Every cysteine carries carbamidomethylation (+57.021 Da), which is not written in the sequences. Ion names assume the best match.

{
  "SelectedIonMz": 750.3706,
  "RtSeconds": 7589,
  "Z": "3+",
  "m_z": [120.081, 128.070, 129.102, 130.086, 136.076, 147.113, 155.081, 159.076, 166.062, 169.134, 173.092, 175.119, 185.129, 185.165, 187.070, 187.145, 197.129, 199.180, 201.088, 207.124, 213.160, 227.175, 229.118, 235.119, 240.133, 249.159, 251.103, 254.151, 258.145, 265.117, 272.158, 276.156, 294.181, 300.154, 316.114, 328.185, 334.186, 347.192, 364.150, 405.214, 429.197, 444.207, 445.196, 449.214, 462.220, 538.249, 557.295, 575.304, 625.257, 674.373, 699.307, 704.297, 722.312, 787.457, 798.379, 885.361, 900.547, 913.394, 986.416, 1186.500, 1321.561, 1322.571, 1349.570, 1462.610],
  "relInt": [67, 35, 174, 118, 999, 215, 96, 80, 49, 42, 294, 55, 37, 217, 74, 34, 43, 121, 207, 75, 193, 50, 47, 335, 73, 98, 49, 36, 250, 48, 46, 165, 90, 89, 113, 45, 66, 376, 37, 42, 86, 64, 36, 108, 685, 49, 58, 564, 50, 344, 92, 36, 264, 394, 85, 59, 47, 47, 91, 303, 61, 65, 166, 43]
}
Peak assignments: y(1) 147.113 | y(2) 276.156 | y(3) 347.192 | y(4) 462.220 | y(5) 575.304 | y(6) 674.373 | y(7) 787.457 | y(8) 900.547 | b(2) 201.088 | b(3) 364.150 | b(6) 699.307 | b(7) 798.379 | b(11) 1186.500 | b(12) 1349.570 | y(1)-H2O 129.102 | y(1)-NH3 130.086 | y(2)-H2O 258.145 | y(4)-H2O 444.207 | y(4)-NH3 445.196 | y(5)-H2O 557.295 | a(2) 173.092 | internal TG 159.076 | internal IV-CO 185.165 | internal N[+0.9840]A 187.070 | internal II-CO 199.180 | internal PH-CO 207.124 | internal IV 213.160 | internal II 227.175 | internal LN[+0.9840] 229.118 | internal PH 235.119 | internal YT 265.117 | internal LN[+0.9840]A 300.154 | internal N[+0.9840]AE 316.114 | internal VLN[+0.9840] 328.185 | internal PHV 334.186 | internal LN[+0.9840]AE 429.197 | internal PHVD 449.214 | imm(Y) 136.076
Suggested sequence: AEYTPHVDTGDYIIVLN[+0.9840]AEK (0.99)
Monoisotopic mass: 2248.0899 Da | Mass error: +0.0 ppm | Bond coverage: 13 of 19 | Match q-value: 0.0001 | Neutral mass: 2248.090 Da | Order not shown by the fragments: A1-E2, T4-H6, D8-D11

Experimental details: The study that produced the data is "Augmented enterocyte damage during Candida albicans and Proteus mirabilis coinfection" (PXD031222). Species in the dataset: Candida albicans and Proteus mirabilis HI4320. Sample details: strain: HI4320; medium: KBM cell culture medium; treatment: none (unconditioned medium); time: 5 h. The sample was digested using trypsin. Recorded on Q Exactive HF.